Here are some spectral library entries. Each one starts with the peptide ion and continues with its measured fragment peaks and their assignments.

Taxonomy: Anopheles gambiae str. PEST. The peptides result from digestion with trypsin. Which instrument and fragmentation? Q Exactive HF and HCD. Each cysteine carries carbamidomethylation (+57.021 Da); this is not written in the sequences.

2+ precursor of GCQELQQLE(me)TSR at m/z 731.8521
101.071[72] Imm-Q
103.065[12]
113.063[12]
116.330[10]
129.102[21]
129.413[14]
131.097[59]
137.073[45]
149.107[14]
175.121[48] y1
179.107[13]
201.032[17]
218.059[26] b2
258.109[13] internal QE
304.316[45]
304.358[38]
346.118[18] b3
353.181[15]
363.197[23] y3
367.390[11]
416.740[11]
475.159[23] b4
506.255[52] y4
619.340[40] y5
747.396[65] y6
858.429[16] y7-NH3
875.459[100] y7
988.540[78] y8
1117.576[23] y9
Certainty: fairly confident

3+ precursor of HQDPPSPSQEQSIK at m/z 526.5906
110.072[82] Imm-H
129.102[16] y1-H2O
130.086[14] y1-NH3
131.040[10]
131.096[31]
139.086[10]
147.113[35] y1
157.097[12] internal PS-CO
171.092[11]
185.092[11] internal PS
204.097[61]
216.135[7]
266.124[37] b2
282.144[10] internal PPS
304.351[20]
307.978[9]
345.130[10]
347.230[12] y3
363.143[64] b3-H2O
381.152[99] b3
442.189[10]
478.203[100] b4
604.333[14] y5
644.272[14] b6-H2O
662.289[17] b6
819.417[44] y7
829.403[10]
898.459[11] y8-H2O
916.464[46] y8
Certainty: confident